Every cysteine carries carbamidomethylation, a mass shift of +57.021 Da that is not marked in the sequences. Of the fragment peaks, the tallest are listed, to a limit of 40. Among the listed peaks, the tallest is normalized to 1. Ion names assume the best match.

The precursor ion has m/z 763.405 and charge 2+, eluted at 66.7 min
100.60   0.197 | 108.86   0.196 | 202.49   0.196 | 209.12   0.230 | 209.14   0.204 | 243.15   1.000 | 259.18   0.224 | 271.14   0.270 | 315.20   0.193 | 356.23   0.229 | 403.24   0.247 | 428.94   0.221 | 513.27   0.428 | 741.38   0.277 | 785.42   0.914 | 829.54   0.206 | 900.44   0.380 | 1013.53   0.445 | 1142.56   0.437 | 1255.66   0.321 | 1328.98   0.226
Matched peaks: y(7) at 785.42; y(8) at 900.44; y(9) at 1013.53; y(10) at 1142.56; y(11) at 1255.66; b(2) at 271.14; b(4) at 513.27; b(6) at 741.38; a(2) at 243.15; a(3) at 356.23
Peptide: [Delta:H(2)C(2)]-PFLELDTNLPANR (35%)
Measured neutral mass: 1524.795 Da

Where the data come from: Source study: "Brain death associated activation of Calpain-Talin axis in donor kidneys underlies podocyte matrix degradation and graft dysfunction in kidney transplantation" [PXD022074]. Origin (species): Homo sapiens. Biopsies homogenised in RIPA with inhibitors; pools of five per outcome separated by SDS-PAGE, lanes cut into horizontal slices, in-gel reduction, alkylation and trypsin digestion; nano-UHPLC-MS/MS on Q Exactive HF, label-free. Sample details: run type: fraction series; material: kidney cortex biopsy, pooled; fraction: gel slice 24. The digestion used trypsin. These spectra were measured on Q Exactive HF.